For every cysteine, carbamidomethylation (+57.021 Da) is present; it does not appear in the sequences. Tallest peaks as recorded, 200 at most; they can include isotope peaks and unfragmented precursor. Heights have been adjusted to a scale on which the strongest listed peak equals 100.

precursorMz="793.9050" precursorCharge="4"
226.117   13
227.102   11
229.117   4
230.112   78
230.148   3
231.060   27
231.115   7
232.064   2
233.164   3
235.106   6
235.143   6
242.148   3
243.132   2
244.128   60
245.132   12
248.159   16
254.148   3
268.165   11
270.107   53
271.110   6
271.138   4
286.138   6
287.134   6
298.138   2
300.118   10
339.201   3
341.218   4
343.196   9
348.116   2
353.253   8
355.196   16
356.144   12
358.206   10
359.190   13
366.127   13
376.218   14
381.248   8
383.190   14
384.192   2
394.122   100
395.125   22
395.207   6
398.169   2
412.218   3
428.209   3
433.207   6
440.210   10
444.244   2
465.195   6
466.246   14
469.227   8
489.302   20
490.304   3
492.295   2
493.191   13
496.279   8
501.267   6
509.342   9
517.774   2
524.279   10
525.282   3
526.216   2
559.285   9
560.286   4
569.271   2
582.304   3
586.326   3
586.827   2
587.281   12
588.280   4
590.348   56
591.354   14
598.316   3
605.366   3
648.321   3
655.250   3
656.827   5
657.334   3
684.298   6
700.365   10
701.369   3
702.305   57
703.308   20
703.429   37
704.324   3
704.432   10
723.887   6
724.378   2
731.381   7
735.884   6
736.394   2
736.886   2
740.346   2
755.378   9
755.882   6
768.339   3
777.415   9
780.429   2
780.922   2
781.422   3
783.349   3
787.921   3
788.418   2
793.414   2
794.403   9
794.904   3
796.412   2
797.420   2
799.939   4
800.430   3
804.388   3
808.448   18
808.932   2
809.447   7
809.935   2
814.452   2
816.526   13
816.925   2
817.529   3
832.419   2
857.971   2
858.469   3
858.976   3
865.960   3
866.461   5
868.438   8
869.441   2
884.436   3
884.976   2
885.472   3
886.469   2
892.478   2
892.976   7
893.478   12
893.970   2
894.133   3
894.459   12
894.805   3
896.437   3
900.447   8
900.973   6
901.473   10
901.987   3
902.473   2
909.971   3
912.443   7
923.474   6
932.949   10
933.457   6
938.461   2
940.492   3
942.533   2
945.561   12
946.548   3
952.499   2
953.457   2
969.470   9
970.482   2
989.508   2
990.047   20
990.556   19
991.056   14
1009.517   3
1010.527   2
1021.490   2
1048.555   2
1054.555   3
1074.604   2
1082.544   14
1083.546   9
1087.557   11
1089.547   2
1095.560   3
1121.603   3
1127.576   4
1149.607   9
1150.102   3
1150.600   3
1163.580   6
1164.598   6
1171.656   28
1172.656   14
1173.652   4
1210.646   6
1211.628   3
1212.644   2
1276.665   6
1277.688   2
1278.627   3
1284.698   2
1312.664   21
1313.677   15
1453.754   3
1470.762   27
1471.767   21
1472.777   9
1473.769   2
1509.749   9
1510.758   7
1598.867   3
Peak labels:
y2 248.159
y3 376.218
y4 489.302
y5 590.348
y6 703.429
y7 816.526
y8 945.561
y9 1074.604
y10 1171.656
y10^2+ 586.326
y13 1470.762
y13^2+ 735.884
y14 1598.867
y14^2+ 799.939
y16^2+ 884.976
y18^2+ 990.047
y21^2+ 1149.607
y25^3+ 894.133
b2 231.060
b3 394.122
b4 493.191
b17^2+ 900.447
y2-18 230.148
y3-18 358.206
y3-17 359.190
y13-17 1453.754
a3 366.127
a4 465.195
int. VPG 254.148
int. PLG 268.165
int. PGD 270.107
int. GDL 286.138
int. PSD 300.118
int. TLQ 343.196
int. PEE 356.144
int. PLGL 381.248
int. PGDL 383.190
int. KPSD 428.209
int. DLGF 433.207
int. PGDLG 440.210
int. TLQT 444.244
int. PEEL 469.227
int. PLGLK 509.342
int. PGDLGF 587.281
int. PSDPEE 655.250
b2 isotope 232.064
int. PGD isotope 271.110
int. PGDL isotope 384.192
b3 isotope 395.125
y4 isotope 490.304
y10^2+ isotope 586.827
int. PGDLGF isotope 588.280
y5 isotope 591.354
y6 isotope 704.432
y7 isotope 817.529
y16^2+ isotope 885.472
y18^2+ isotope 990.556
y18^2+ 2nd isotope 991.056
y21^2+ isotope 1150.102
y21^2+ 2nd isotope 1150.600
y10 isotope 1172.656
y10 2nd isotope 1173.652
y13 isotope 1471.767
y13 2nd isotope 1472.777
y13 3rd isotope 1473.769
Potential peptides:
1. DDYVPGDLGFDPLGLKPSDPEELITLQTK, confident, 99%
Theoretical neutral mass: 3171.5863 Da; Explained intensity: 48%; Backbone bonds with an ion: 18 of 28; Source protein: Uncharacterized protein (PTTT1_LOCUS39300, A0A8J9SEX7); Location: 117-145; Organism: Phaeodactylum tricornutum; Measured neutral mass: 3171.591 Da

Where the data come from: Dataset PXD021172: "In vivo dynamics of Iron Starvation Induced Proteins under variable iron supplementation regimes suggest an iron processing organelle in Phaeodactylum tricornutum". The biological material was derived from Phaeodactylum tricornutum. Sample details: material: cells. Protein cleavage by trypsin. Analysis was carried out on Q Exactive Plus.